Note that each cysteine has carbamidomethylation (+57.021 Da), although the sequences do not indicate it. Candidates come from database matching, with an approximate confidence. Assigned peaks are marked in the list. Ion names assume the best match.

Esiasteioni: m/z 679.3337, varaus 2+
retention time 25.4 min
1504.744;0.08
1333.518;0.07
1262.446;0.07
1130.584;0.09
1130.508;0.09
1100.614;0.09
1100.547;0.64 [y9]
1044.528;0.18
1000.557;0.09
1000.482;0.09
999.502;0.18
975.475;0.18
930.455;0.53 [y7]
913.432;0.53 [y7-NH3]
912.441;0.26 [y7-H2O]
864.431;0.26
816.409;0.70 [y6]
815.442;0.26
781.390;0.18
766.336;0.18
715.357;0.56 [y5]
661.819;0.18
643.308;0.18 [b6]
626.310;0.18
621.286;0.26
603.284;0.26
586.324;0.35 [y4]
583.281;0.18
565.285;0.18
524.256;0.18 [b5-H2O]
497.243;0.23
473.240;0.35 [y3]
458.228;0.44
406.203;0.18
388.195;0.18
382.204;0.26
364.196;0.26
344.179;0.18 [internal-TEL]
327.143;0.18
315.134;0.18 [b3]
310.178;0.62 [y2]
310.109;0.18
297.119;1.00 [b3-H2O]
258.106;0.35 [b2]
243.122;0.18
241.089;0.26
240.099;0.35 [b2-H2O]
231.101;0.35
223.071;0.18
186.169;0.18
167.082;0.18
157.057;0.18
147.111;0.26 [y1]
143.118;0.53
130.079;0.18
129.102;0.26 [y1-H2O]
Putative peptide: EQGLNTELYYK - confident, 99%
Mods: none; Chemical formula: C61H92N14O21; Calculated monoisotopic mass: 1356.6561 Da; From protein: Eukaryotic translation initiation factor 5B (LOC101498492, A0A3Q7XQ97); Location: 948-958; Species: Cicer arietinum; Measured neutral mass: 1356.653 Da; Order taken from the database: E1-Q2

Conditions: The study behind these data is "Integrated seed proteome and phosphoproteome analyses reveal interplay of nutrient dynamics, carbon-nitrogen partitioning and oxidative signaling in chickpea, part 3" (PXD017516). This one is from Cicer arietinum. Proteins were digested with trypsin. Mass spectrometer: TripleTOF 6600.